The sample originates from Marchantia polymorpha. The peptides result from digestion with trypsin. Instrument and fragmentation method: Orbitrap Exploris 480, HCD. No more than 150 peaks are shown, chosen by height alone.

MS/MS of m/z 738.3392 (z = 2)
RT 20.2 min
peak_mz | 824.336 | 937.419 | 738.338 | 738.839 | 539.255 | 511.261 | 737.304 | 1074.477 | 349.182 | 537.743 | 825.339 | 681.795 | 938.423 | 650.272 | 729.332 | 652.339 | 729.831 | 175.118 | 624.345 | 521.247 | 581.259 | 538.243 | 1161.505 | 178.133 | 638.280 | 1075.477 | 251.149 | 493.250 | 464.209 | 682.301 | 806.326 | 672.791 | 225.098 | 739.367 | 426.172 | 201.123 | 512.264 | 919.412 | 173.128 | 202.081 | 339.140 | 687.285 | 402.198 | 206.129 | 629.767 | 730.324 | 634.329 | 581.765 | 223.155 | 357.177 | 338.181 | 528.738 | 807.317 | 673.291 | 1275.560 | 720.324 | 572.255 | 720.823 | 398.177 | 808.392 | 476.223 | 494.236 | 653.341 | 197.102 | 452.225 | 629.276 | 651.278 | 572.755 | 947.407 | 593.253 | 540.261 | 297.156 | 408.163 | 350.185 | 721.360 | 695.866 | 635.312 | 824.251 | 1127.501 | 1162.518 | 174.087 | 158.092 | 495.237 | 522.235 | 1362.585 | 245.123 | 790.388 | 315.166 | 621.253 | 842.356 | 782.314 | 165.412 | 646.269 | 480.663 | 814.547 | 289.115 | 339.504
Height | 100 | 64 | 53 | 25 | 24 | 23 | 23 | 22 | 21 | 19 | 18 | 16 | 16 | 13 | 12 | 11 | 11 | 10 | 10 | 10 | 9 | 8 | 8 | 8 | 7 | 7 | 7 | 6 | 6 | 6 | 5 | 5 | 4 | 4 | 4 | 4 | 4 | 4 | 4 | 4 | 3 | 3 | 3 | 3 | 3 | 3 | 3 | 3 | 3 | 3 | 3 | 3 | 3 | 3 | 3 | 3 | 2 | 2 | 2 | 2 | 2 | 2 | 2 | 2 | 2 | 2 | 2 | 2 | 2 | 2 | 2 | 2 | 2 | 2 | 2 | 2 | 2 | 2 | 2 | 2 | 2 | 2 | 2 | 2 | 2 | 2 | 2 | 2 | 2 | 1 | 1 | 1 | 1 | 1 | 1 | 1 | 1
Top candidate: LSNSHLSSGEDSSR (confidence 99%)
Modifications: none | Molecular formula: C57H94N20O26 | Monoisotopic mass: 1474.6648 Da | Explained intensity: 87% | Bond coverage: 11 of 13 | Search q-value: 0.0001 | Observed mass: 1474.664 Da | Stretches of unproven order: none
Ions assigned: 158.09 = y1-NH3 | 173.13 = a2 | 174.09 = SN-CO internal | 175.12 = y1 | 197.10 = SH-CO internal | 201.12 = b2 | 202.08 = SN internal | 223.16 = HL-CO internal | 225.10 = SH internal | 245.12 = y2-NH3 | 251.15 = HL internal | 289.12 = SNS internal | 297.16 = b3-H2O | 315.17 = b3 | 338.18 = SHL internal | 339.14 = NSH internal | 349.18 = y3 | 350.19 = y3 M+1 | 402.20 = b4 | 426.17 = SNSH internal | 452.23 = NSHL internal | 464.21 = y4 | 511.26 = a5 | 512.26 = a5 M+1 | 521.25 = b5-H2O | 528.74 = y10-H2O++ | 537.74 = y10++ | 538.24 = y10++ M+1 | 539.26 = b5 | 540.26 = b5 M+1 | 572.26 = y11-H2O++ | 572.76 = y11-H2O++ M+1 | 581.26 = y11++ | 581.77 = y11++ M+1 | 593.25 = y5 | 624.35 = a6 | 629.28 = y12-H2O++ | 629.77 = y12-NH3++ | 634.33 = b6-H2O | 635.31 = b6-NH3 | 638.28 = y12++ | 650.27 = y6 | 651.28 = y6 M+1 | 652.34 = b6 | 653.34 = b6 M+1 | 672.79 = y13-H2O++ | 673.29 = y13-H2O++ M+1 | 681.80 = y13++ | 682.30 = y13++ M+1 | 721.36 = b7-H2O | 729.33 = precursor-H2O++ | 729.83 = precursor-H2O++ M+1 | 738.34 = precursor++ | 738.84 = precursor++ M+1 | 806.33 = y8-H2O | 808.39 = b8-H2O | 824.34 = y8 | 825.34 = y8 M+1 | 919.41 = y9-H2O | 937.42 = y9 | 938.42 = y9 M+1 | 1074.48 = y10 | 1075.48 = y10 M+1 | 1127.50 = b11 | 1161.51 = y11 | 1162.52 = y11 M+1 | 1275.56 = y12 | 1362.59 = y13